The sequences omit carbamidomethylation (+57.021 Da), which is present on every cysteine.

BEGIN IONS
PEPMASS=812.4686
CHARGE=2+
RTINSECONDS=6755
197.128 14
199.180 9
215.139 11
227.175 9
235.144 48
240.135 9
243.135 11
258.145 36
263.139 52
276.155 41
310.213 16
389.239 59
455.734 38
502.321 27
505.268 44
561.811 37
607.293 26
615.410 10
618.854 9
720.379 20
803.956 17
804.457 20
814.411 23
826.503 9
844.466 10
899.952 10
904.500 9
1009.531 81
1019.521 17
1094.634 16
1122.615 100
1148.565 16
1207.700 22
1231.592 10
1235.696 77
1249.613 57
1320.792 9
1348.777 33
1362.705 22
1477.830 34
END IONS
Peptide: RVEEEGLPVIILEK
Assignment confidence: 0.90
Mods: none | Chemical formula: C73H126N18O23 | Share of listed intensity explained: 68% | Backbone bonds with an ion: 6 of 13 | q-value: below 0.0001 | Measured neutral mass: 1622.923 Da | Stretches of unproven order: R1-P8
Annotation: 276.155 y2, 389.239 y3, 502.321 y4, 615.410 y5, 455.734 b8^2, 1009.531 b9, 505.268 b9^2, 1122.615 b10, 561.811 b10^2, 1235.696 b11, 1348.777 b12, 1477.830 b13, 258.145 y2-18, 1207.700 a11, 1320.792 a12, 803.956 p-17^2, 197.128 internal PV, 199.180 internal II-28, 215.139 internal LE-28, 227.175 internal II, 243.135 internal LE, 310.213 internal LPV, 804.457 p-17^2 M+1
Likely also present: VYITEDALITETEK, 2+, precursor 812.92. Ions: 263.139 b2, 607.293 y5, 720.379 y6, 904.500 y8, 1019.521 y9, 1148.565 y10, 1249.613 y11, 1362.705 y12

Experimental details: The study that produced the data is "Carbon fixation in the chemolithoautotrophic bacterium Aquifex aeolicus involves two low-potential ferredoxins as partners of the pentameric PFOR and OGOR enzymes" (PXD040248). Sampled organism(s): Aquifex aeolicus. Conditions of this sample: strain: VF5; material: cells; medium: SME mineral medium with thiosulfate under H2/CO2; time: late exponential phase; extract: total protein extract (5% SDS), S-Trap digestion. Proteins were digested with trypsin. Fragment spectra were generated by HCD and measured on Q Exactive.